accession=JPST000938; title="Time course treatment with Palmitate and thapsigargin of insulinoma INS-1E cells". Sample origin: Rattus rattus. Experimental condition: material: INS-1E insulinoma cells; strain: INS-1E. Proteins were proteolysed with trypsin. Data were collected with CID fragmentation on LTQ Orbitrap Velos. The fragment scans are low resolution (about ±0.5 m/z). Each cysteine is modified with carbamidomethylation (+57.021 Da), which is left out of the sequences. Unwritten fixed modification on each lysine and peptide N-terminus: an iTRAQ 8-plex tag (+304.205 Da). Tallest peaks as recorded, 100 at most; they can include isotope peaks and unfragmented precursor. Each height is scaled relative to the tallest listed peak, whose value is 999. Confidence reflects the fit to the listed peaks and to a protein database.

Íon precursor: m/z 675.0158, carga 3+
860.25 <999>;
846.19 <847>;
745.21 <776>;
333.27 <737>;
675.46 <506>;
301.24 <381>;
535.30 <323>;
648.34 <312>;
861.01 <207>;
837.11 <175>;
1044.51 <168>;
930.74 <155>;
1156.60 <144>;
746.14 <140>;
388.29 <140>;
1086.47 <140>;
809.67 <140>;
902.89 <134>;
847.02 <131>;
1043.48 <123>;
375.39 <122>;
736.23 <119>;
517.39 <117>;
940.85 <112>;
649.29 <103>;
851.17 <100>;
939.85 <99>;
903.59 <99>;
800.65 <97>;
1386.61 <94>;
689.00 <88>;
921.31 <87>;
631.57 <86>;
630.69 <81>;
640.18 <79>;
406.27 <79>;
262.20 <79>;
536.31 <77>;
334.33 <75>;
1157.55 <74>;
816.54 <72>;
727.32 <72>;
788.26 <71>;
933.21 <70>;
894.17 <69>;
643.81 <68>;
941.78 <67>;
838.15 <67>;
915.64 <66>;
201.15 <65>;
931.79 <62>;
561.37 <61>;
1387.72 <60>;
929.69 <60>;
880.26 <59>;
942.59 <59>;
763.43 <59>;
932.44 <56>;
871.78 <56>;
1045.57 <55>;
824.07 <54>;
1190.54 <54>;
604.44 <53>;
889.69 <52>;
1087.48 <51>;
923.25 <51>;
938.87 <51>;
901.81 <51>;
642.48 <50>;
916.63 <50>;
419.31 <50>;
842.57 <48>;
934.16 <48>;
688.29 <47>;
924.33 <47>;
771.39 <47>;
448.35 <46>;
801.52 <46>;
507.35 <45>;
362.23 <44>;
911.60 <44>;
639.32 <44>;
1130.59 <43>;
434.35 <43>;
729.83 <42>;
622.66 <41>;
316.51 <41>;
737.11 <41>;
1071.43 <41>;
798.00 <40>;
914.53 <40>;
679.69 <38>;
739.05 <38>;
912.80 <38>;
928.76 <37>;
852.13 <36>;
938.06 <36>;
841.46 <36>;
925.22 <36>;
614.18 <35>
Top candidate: TEPLASSNRDTVDSAR (prob. 99%)
Modifications: only the fixed ones | Elemental formula: C75[13C]7H139N26[15N]O32 | Calculated mass: 2022.0285 Da | Precursor mass error: -1.4 ppm | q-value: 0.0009 | Protein match: Fibronectin type III domain containing 3a (Fndc3a, A0A8I6AXU9) | Measured neutral mass: 2022.026 Da | Order not shown by the fragments: P3-A5, S7-R9, A15-R16
Fragment annotation: 333.27 is y_3, 406.27 is b_1, 448.35 is y_4, 507.35 is a_2, 517.39 is y_9²⁺ or b_2-H2O, 535.30 is b_2, 536.31 is b_2 13C, 630.69 is b_9²⁺ or y_12-H2O²⁺, 648.34 is y_6, 649.29 is y_6 13C, 739.05 is b_11²⁺, 745.21 is y_14²⁺, 763.43 is y_7, 800.65 is y_15-H2O²⁺, 809.67 is y_15²⁺, 816.54 is b_5, 837.11 is b_13-H2O²⁺, 846.19 is b_13²⁺, 889.69 is b_14²⁺, 903.59 is b_6